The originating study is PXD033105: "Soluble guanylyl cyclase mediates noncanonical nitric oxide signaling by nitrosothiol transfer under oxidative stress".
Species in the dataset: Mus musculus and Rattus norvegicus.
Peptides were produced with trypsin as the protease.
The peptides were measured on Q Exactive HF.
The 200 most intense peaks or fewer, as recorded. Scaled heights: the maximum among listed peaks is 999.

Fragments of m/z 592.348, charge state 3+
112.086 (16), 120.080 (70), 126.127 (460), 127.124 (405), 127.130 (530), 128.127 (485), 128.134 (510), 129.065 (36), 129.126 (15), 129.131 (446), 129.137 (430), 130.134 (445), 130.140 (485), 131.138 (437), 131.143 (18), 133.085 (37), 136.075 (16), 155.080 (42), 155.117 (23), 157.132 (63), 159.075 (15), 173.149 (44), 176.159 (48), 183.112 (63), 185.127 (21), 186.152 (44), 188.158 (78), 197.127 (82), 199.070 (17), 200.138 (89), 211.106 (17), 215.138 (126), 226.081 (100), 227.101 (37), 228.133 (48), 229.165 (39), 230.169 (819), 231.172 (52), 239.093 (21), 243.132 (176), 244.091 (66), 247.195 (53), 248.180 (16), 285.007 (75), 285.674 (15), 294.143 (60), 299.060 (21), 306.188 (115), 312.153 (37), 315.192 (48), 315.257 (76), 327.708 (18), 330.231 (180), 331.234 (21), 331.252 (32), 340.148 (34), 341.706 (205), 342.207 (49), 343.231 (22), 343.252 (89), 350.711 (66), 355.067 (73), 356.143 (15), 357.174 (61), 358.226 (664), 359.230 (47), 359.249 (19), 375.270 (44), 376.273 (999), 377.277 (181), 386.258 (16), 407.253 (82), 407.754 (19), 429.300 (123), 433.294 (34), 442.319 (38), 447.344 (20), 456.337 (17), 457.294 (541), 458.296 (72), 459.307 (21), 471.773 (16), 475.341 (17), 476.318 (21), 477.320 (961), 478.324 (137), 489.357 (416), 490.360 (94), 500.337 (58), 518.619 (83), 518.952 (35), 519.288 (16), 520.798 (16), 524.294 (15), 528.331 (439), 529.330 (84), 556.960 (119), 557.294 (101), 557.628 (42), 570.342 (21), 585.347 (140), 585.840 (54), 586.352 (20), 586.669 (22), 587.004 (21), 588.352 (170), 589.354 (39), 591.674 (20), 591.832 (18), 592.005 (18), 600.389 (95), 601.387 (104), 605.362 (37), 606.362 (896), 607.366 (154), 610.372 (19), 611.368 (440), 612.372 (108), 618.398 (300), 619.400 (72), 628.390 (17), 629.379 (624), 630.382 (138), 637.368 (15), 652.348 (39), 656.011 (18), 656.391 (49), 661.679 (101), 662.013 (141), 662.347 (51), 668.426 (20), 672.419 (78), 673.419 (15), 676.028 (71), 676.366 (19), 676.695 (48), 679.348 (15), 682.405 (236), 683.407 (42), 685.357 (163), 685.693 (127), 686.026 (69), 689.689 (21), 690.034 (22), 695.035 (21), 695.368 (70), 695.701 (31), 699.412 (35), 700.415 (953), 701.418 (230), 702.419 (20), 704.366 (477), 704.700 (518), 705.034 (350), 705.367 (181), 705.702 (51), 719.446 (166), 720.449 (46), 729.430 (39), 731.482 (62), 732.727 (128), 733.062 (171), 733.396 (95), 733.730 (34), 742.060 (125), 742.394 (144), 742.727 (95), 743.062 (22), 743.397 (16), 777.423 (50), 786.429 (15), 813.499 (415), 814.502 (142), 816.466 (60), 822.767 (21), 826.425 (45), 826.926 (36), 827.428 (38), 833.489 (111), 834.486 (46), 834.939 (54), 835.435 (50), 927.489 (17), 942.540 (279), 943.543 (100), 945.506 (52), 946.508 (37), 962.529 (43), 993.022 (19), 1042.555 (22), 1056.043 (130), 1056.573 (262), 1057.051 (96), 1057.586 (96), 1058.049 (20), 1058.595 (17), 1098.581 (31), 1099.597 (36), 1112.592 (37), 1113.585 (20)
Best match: (+229.16)-NLATALQDIETK(+229.16) (65%); (+229.16)-NLAATLQDIETK(+229.16) (5%)
The order of two neighbouring residues is in doubt.
Measured neutral mass: 1774.022 Da
Peak assignments for the first candidate:
126.127	reporter
127.124	reporter
127.130	reporter
128.127	reporter
128.134	reporter
129.126	reporter
129.131	reporter
129.137	reporter
130.134	reporter
130.140	reporter
131.138	reporter
131.143	reporter
157.132	internal LA-CO
185.127	internal LA
215.138	internal IE-CO
230.169	intact tag
231.172	intact tag isotope
243.132	internal IE
244.091	internal QD
357.174	internal LQD
359.249	y1-NH3
376.273	y1
377.277	y1 isotope
429.300	a2
457.294	b2
458.296	b2 isotope
459.307	y2-H2O
477.320	y2
478.324	y2 isotope
500.337	a3
528.331	b3
529.330	b3 isotope
586.669	p-NH3+++
587.004	p-NH3+++ isotope
588.352	y3-H2O
589.354	y3-H2O isotope
601.387	a4
606.362	y3
607.366	y3 isotope
611.368	b4-H2O
612.372	b4-H2O isotope
629.379	b4
630.382	b4 isotope
672.419	a5
673.419	a5 isotope
682.405	b5-H2O
683.407	b5-H2O isotope
700.415	b5
701.418	b5 isotope
702.419	b5 2nd isotope
719.446	y4
720.449	y4 isotope
813.499	b6
814.502	b6 isotope
816.466	y5-H2O
945.506	y6-NH3
946.508	y6-NH3 isotope
962.529	y6
1056.573	b8
1057.586	b8 isotope
1058.595	b8 2nd isotope